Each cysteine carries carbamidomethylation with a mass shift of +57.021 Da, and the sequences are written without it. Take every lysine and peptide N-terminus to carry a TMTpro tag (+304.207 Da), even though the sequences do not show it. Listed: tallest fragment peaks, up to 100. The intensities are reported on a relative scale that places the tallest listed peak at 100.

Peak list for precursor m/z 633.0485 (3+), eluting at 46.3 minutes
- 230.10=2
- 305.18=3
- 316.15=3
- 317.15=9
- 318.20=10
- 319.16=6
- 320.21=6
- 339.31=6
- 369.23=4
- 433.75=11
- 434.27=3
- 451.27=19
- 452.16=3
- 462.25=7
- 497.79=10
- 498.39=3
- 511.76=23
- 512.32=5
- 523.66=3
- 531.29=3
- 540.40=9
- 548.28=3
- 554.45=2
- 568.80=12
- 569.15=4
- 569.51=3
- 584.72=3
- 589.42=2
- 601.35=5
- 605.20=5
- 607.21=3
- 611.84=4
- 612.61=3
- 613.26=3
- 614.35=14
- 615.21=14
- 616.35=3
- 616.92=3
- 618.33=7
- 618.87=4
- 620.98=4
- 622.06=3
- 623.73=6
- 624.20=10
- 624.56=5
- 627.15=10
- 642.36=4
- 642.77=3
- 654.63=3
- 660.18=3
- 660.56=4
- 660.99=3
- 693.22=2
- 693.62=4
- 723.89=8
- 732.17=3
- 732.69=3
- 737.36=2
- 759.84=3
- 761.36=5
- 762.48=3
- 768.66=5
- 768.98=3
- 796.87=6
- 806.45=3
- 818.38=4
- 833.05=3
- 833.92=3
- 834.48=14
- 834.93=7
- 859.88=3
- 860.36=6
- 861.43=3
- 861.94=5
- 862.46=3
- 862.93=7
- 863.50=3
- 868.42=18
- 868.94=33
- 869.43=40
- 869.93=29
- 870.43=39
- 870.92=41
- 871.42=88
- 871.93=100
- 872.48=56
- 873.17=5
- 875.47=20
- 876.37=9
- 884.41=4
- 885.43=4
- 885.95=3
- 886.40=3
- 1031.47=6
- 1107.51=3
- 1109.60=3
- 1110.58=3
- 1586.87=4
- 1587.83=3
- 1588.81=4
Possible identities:
* KEGVGGFYK [0.90]
Elemental formula: C70[13C]21H144N14[15N]6O22
Theoretical neutral mass: 1896.1291 Da
Precursor mass error: -2.8 ppm
Protein: Solute carrier family 25 member 32 (SLC25A32, Q9H2D1)
Position in protein: 272-280
Taxon: Homo sapiens
Peak labels:
433.75  b2++
451.27  y1
452.16  y1 M+1
511.76  b4++
540.40  b5++
568.80  b6++
614.35  y2
627.15  precursor-H2O+++
642.36  b7++
723.89  b8++
737.36  b1
761.36  y3
818.38  y4
875.47  y5
876.37  y5 M+1
1031.47  y7

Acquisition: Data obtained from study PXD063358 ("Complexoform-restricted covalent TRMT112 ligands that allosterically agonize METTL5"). Sample: Homo sapiens. Conditions of this sample: strain: Ramos; material: cells; extract: streptavidin enrichment of probe-labelled proteins (protein-directed ABPP); method: TMT multiplex, MS3, Orbitrap; multiplexed conditions: DMSO or competitors FWG-1A, FWG-1B, FWG-2A, FWG-2B (50 µM, 3 h) followed by alkyne probes FWG-3A, FWG-3B, FWG-4A, FWG-4B (10 µM, 1 h); fraction: 09. Cleaved with trypsin. Note that fragmentation was by CID. Fragment masses are of low resolution, good to about 0.5 m/z.